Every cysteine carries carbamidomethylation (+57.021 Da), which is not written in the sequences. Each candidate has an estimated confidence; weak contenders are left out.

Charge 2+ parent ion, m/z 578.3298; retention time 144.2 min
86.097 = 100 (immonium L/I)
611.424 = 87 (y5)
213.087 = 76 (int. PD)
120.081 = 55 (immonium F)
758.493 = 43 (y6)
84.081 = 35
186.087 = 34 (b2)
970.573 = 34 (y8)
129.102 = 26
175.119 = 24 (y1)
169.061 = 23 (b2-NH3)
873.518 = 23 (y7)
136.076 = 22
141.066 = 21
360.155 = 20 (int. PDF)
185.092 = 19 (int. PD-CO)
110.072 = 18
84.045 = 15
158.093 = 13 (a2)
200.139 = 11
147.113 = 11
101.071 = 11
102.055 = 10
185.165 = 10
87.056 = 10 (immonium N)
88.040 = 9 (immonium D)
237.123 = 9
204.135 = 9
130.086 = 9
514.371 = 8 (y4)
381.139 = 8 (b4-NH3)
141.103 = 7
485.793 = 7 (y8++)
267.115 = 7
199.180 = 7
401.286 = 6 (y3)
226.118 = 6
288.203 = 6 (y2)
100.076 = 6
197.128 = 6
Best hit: ANPDFPILIR - firm, 99%
Molecular formula: C54H86N14O14
Calculated monoisotopic mass: 1154.6448 Da
Error: +0.2 ppm
Share of listed intensity explained: 70%
Backbone bonds with an ion: 8 of 9
Observed mass: 1154.645 Da
Residues whose order the peaks leave open: A1-N2

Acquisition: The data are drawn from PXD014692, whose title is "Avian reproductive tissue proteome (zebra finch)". The biological source of the sample is Taeniopygia guttata. Gonads dounced in RIPA buffer, 150 µg protein run on NuPAGE gel, 4 molecular-weight fractions per sample, in-gel trypsin digestion, StageTip desalting; EASY-nLC 1200 C18 215-min gradient, Q Exactive HF Top20 DDA, MaxQuant LFQ. Sample conditions: run type: fraction series; extract: RIPA buffer protein extract, SDS-PAGE in-gel tryptic digest. Protease for the digest: trypsin. The fragments were produced by HCD.